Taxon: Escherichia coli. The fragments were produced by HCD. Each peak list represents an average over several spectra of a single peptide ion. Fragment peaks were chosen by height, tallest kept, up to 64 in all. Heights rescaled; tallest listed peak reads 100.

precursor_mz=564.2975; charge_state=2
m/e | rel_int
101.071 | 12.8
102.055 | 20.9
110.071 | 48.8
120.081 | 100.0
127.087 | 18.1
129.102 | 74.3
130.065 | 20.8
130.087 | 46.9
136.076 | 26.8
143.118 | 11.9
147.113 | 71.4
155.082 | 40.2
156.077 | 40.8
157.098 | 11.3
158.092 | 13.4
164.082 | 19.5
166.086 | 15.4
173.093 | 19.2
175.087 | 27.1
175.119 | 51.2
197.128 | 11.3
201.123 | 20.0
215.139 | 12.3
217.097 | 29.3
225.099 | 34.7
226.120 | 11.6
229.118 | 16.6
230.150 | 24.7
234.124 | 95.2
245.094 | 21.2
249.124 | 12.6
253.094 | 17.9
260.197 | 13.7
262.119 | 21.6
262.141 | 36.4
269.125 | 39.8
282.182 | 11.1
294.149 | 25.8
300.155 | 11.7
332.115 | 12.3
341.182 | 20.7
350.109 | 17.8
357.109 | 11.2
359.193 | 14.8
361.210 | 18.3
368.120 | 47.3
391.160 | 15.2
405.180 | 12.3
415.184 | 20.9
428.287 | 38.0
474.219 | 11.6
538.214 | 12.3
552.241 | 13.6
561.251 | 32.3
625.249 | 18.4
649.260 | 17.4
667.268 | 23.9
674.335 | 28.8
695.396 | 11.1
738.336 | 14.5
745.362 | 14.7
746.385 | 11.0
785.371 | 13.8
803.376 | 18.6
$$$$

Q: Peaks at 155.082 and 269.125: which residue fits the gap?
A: The match is asparagine (N): gap 114.043, residue mass 114.043.

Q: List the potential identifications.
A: PGNLSC[Carbamidomethyl]APAIK
Assignment confidence: very high, 99%

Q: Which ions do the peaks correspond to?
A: 127.087: a2; 129.102: y1-H2O; 130.087: y1-NH3; 147.113: y1; 155.082: b2; 260.197: y2; 269.125: b3; 428.287: y4; 746.385: y7

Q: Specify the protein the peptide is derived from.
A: HTH-type transcriptional regulator RpiR (rpiR, P0ACS7), residues 41 to 51.

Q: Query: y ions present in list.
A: y1, y2, y4 and y7.

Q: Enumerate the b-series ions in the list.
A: b2 and b3.

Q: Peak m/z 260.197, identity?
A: The peak at m/z 260.197 is the ion y2, which here means the last 2 residues (IK), charge 1+.